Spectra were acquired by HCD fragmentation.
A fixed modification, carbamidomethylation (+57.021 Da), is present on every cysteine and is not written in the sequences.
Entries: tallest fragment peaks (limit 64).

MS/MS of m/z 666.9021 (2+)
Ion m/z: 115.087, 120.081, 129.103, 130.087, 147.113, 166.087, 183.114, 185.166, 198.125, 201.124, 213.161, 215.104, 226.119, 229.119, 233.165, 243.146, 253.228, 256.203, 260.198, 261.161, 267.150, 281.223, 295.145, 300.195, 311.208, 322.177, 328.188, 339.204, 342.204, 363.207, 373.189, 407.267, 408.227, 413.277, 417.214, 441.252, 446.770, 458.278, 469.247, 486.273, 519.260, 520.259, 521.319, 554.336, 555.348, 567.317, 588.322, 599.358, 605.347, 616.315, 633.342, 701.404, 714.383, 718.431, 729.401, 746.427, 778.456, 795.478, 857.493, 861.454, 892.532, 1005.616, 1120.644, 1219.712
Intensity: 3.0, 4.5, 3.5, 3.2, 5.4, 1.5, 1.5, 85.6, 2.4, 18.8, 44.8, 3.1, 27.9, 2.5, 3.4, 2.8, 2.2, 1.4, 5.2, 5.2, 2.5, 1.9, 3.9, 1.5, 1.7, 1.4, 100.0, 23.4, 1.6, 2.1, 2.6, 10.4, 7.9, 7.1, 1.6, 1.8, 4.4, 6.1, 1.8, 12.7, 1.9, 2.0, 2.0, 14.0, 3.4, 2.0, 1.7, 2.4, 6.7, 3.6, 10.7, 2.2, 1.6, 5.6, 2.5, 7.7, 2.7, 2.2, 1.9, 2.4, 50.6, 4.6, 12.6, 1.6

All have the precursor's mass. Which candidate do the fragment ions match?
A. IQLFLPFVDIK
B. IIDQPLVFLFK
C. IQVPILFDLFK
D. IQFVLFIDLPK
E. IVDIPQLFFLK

IVDIPQLFFLK, listed as E. Matching b and y ions: 3 for A, 6 for B, 3 for C, 2 for D and 12 for E.

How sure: 99%
Assignments: immonium F (120.081) | y1-H2O (129.103) | y1-NH3 (130.087) | y1 (147.113) | a2 (185.166) | internal PQ-CO (198.125) | internal DI-CO (201.124) | b2 (213.161) | internal VD (215.104) | internal PQ (226.119) | internal DI (229.119) | internal LF-CO (233.165) | y2 (260.198) | internal LF (261.161) | internal FF-CO (267.150) | internal FF (295.145) | a3 (300.195) | b3 (328.188) | internal IPQ (339.204) | y3 (407.267) | internal LFF (408.227) | y7++ (446.770) | internal PQLF (486.273) | y4 (554.336) | internal PQLFF (633.342) | internal PQLFFL (746.427) | y6-NH3 (778.456) | y6 (795.478) | y7 (892.532) | y8 (1005.616) | y9 (1120.644) | y10 (1219.712)